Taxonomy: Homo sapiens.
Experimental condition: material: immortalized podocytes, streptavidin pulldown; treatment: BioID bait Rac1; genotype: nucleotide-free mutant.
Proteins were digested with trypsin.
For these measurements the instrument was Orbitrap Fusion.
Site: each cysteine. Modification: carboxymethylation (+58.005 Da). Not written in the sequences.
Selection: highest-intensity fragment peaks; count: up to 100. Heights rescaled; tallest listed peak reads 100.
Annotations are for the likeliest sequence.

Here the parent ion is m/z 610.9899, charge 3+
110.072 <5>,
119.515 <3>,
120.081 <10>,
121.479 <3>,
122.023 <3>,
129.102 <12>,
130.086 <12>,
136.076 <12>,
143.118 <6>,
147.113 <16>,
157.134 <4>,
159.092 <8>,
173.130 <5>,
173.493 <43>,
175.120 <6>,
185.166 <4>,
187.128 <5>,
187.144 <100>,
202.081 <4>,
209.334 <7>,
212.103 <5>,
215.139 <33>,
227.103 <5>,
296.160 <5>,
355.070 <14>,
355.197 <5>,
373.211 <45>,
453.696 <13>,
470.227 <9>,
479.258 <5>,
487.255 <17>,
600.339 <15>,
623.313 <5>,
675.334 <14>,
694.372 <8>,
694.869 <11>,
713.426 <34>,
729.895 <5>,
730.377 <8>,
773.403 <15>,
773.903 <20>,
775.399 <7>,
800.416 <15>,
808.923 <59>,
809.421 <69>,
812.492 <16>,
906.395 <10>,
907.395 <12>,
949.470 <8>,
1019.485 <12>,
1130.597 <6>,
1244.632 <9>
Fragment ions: 129.102: y1-H2O, 130.086: y1-NH3, 147.113: y1, 187.144: a2, 212.103: int. NP, 215.139: b2, 227.103: int. PE, 355.197: b4-H2O, 373.211: b4, 470.227: y4-NH3, 487.255: y4, 600.339: y5, 694.372: y13(2+), 694.869: y13(2+) iso1, 713.426: y6, 729.895: y14(2+), 773.403: y15(2+), 773.903: y15(2+) iso1, 800.416: y16-NH3(2+), 808.923: y16(2+), 809.421: y16(2+) iso1, 812.492: y7, 906.395: b10, 1019.485: b11
Peptide matches: {"TLASAGGPDNLVLLNPEK with a sodium ion in place of a proton (+21.982 Da) (unlocalised)": 0.90}
Measured neutral mass: 1829.948 Da